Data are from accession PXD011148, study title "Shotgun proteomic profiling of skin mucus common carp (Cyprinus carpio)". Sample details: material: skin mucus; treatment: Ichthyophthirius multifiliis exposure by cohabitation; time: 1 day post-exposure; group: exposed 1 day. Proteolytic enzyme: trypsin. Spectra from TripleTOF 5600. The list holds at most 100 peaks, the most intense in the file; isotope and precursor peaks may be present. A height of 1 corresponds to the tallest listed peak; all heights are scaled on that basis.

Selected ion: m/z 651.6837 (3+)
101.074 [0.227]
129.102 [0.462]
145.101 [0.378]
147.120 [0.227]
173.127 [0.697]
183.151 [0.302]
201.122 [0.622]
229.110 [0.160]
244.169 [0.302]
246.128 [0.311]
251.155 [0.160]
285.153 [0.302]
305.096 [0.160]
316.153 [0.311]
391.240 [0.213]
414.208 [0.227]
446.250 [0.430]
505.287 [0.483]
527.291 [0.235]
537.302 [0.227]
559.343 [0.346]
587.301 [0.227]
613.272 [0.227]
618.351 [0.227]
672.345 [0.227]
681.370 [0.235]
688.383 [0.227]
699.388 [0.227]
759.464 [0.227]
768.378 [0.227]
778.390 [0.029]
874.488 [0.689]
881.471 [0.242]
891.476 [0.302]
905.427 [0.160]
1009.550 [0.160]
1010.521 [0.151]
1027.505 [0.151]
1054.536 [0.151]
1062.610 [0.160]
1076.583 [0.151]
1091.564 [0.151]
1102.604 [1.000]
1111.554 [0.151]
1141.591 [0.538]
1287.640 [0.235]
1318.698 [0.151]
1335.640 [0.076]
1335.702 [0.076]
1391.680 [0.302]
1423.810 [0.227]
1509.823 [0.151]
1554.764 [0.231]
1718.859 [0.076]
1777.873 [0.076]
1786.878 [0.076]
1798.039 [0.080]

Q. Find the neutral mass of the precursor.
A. That works out to 1952.029 Da: (m/z − 1.00728) × 3.

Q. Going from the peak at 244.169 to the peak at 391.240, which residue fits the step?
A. Gap of 147.071 observed, consistent with residue mass 147.068 for phenylalanine (F).

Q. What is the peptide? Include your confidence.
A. TALLYHLSYLC(cam)LGGFPK, 99%

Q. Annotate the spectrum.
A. 1141.591 -> y10, 505.287 -> y5, 129.102 -> y1-H2O, 446.250 -> y8(2+), 244.169 -> y2, 891.476 -> y8, 881.471 -> b8-H2O, 681.370 -> b6-H2O, 1554.764 -> y13, 618.351 -> y6, 699.388 -> b6, 391.240 -> y3, 1054.536 -> y9, 1335.702 -> b11, 778.390 -> y7